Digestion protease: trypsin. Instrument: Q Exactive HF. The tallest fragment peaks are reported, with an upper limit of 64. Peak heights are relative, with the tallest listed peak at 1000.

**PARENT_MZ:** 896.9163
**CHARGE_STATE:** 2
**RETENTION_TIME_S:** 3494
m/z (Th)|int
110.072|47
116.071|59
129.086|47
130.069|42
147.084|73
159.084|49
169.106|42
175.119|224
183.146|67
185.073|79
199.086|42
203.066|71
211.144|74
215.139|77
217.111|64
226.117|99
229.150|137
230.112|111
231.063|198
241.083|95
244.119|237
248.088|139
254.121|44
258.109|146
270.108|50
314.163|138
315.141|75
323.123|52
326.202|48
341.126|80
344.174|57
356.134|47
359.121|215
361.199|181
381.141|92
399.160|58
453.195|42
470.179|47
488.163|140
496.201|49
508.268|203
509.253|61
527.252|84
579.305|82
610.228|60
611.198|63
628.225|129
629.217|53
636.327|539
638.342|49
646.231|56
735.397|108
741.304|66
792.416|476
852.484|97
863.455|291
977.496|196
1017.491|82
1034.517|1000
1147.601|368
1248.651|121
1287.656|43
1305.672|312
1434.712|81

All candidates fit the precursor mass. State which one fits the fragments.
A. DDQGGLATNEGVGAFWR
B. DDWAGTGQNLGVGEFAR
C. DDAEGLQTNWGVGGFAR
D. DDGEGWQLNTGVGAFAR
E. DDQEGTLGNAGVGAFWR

Chosen: E (DDQEGTLGNAGVGAFWR).

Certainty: confident
Annotation: 175.119 (y1), 203.066 (a2), 215.139 (int(TL)), 230.112 (int(QE-CO)), 231.063 (b2), 258.109 (int(QE)), 344.174 (y2-NH3), 359.121 (b3), 361.199 (y2), 488.163 (b4), 508.268 (y3), 509.253 (y10-NH3++), 579.305 (y4), 628.225 (b6-H2O), 636.327 (y5), 646.231 (b6), 735.397 (y6), 741.304 (b7-H2O), 792.416 (y7), 863.455 (y8), 977.496 (y9), 1017.491 (y10-NH3), 1034.517 (y10), 1147.601 (y11), 1248.651 (y12), 1287.656 (y13-H2O), 1305.672 (y13), 1434.712 (y14)